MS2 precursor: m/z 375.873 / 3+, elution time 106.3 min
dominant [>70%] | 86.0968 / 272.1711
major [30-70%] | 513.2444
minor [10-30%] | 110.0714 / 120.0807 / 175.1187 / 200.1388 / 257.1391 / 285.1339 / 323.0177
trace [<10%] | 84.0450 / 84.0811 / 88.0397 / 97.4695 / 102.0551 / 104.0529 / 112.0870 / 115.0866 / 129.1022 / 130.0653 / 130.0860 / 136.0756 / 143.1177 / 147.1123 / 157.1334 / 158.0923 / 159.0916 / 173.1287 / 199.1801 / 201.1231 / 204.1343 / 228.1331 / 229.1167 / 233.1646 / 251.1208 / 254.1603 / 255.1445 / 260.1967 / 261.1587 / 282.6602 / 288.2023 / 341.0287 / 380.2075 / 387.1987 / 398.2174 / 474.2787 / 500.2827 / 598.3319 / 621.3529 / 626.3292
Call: HFLDIIDPR [99%]
Molecular formula: C52H80N14O14
Bond coverage: 7 of 8
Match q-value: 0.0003
Organism: Mus musculus
What each peak is:
  86.0968 L/I immonium
  88.0397 D immonium
  110.0714 H immonium
  112.0870 R-NH3 immonium
  120.0807 F immonium
  158.0923 y(1)-NH3
  175.1187 y(1)
  201.1231 internal-LD-CO
  229.1167 internal-LD
  233.1646 internal-FL-CO
  254.1603 y(2)-H2O
  255.1445 y(2)-NH3
  257.1391 a(2)
  261.1587 internal-FL
  272.1711 y(2)
  285.1339 b(2)
  380.2075 b(3)-H2O
  387.1987 y(3)
  398.2174 b(3)
  500.2827 y(4)
  513.2444 b(4)
  598.3319 a(5)
  626.3292 b(5)

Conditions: Biological source: Mus musculus. Sample conditions: genotype: wild type. Proteins were subjected to digestion with trypsin. These are HCD spectra acquired on Q Exactive Plus.